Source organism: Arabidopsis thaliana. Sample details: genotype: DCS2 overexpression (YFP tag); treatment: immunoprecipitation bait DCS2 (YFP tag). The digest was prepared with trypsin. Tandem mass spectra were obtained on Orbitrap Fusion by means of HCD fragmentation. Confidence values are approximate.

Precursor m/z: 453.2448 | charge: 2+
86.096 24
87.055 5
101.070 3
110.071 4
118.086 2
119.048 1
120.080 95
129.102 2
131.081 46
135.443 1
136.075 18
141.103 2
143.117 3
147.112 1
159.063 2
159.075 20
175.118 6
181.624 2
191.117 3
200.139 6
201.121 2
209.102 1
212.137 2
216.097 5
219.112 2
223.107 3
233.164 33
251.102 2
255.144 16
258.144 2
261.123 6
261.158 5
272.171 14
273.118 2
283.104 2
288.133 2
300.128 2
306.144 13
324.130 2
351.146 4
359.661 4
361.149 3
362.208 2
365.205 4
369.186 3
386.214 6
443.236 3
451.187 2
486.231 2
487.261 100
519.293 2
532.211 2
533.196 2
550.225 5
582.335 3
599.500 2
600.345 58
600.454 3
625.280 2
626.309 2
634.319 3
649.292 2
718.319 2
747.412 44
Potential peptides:
* SAFITNPR (prob. 0.99)
Error: -1.8 ppm; Share of listed intensity explained: 82%; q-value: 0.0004
Peak assignments: 86.096 = imm. L/I; 87.055 = imm. N; 120.080 = imm. F; 131.081 = a2+; 159.075 = b2+; 175.118 = y1+; 191.117 = AF-CO internal; 216.097 = TN internal; 219.112 = AF internal; 233.164 = FI-CO internal; 255.144 = y2-NH3+; 261.158 = FI internal; 272.171 = y2+; 288.133 = b3-H2O+; 306.144 = b3+; 362.208 = FIT internal; 365.205 = y6-H2O++; 369.186 = y3-NH3+; 386.214 = y3+; 487.261 = y4+; 582.335 = y5-H2O+; 600.345 = y5+; 634.319 = b6+; 747.412 = y6+